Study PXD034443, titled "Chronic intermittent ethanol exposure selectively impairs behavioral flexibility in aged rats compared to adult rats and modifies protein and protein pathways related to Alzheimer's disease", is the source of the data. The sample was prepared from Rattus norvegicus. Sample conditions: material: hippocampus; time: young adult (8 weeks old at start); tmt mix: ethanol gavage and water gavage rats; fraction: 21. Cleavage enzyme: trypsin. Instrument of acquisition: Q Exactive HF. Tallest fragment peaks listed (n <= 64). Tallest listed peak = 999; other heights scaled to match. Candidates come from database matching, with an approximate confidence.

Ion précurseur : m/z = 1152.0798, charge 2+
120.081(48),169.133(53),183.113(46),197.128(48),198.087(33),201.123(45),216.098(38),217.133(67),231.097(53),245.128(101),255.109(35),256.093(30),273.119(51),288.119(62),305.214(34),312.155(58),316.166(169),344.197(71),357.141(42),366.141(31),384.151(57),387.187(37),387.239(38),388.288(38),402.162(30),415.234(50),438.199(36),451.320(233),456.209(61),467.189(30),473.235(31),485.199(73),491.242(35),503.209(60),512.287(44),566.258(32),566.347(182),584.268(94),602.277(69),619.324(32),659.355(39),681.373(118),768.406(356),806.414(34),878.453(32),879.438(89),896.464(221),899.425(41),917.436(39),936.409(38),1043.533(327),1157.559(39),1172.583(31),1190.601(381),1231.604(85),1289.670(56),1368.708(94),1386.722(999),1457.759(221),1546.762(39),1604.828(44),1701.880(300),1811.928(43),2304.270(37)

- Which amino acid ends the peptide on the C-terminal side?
  Lysine (K).

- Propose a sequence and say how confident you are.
  - VTEGSQPFAPVFFQSDDK[+304.2071] (99%)

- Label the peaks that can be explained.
  - y1 +K[+304.2071], 451.32
- y2 +D, 566.35
- y3 +D, 681.37
- y4 +S, 768.41
- y5 +Q, 896.46
- y6 +F, 1043.53
- y7 +F, 1190.60
- y8 +V, 1289.67
- y9 +P, 1386.72
- y10 +A, 1457.76
- y11 +F, 1604.83
- y12 +P, 1701.88
- b2 +VT, 201.12
- b4 +EG, 387.19
- b6 +SQ, 602.28
- b9 +PFA, 917.44
- y5-H2O, 878.45
- y5-NH3, 879.44
- y7-H2O, 1172.58
- y9-H2O, 1368.71
- y13-H2O, 1811.93
- b2-H2O, 183.11
- b3-H2O, 312.16
- b5-H2O, 456.21
- b6-H2O, 584.27
- b9-H2O, 899.43
- int. PV-CO, 169.13
- int. PV, 197.13
- int. SQ-H2O, 198.09
- int. SQ, 216.10
- int. PF-CO, 217.13
- int. TE, 231.10
- int. PF, 245.13
- int. GSQ-H2O, 255.11
- int. GSQ, 273.12
- int. TEG, 288.12
- int. PFA, 316.17
- int. PVF, 344.20
- int. EGSQ, 402.16
- int. FAPV, 415.23
- int. PFAPV, 512.29
- int. PVFFQ, 619.32
- int. PFAPVF, 659.36
- immonium F, 120.08
- cleaved tag, 305.21

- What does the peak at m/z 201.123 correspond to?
  The signal at m/z 201.123 is annotated b2: the first 2 residues (VT), charge 1+.

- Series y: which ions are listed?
  y1, y2, y3, y4, y5, y6, y7, y8, y9, y10, y11 and y12.

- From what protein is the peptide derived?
  Microtubule-associated protein 2 (Map2, P15146), residues 334 to 351.